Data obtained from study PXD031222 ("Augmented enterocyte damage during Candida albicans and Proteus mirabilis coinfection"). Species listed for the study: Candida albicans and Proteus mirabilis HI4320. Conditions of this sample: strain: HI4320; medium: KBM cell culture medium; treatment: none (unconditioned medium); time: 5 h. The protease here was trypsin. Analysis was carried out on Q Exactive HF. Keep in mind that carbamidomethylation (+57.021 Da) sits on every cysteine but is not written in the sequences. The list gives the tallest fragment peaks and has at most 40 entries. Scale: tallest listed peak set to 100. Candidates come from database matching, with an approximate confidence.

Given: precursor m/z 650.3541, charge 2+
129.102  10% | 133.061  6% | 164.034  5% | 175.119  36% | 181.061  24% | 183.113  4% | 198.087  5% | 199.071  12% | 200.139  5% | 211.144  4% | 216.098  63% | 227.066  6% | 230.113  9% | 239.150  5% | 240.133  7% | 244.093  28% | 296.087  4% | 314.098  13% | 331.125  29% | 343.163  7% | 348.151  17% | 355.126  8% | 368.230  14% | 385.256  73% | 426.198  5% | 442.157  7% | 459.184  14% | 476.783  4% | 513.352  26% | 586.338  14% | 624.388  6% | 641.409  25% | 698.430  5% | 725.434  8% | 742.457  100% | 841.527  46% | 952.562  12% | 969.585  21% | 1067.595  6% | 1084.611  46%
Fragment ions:
  175.119 y(1) +R
  385.256 y(3) +PL
  513.352 y(4) +K
  641.409 y(5) +Q
  742.457 y(6) +T
  841.527 y(7) +V
  969.585 y(8) +Q
  1084.611 y(9) +D
  216.098 b(2) +SQ
  331.125 b(3) +D
  459.184 b(4) +Q
  368.230 y(3)-NH3
  624.388 y(5)-NH3
  725.434 y(6)-NH3
  952.562 y(8)-NH3
  476.783 y(8)-NH3²⁺
  1067.595 y(9)-NH3
  198.087 b(2)-H2O
  199.071 b(2)-NH3
  314.098 b(3)-NH3
  442.157 b(4)-NH3
  211.144 internal-PL
  230.113 internal-TQ
  244.093 internal-QD
  343.163 internal-DQV
Assignment: SQDQVTQKPLR
Confidence in the match: confident, 99%
Formula: C54H94N18O19 | Calculated mass: 1298.6943 Da | Mass error: -0.5 ppm | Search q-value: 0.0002 | Protein match: DNA-binding protein Fis (fis, B4EX21) | Residues: 18-28 | Organism: Proteus mirabilis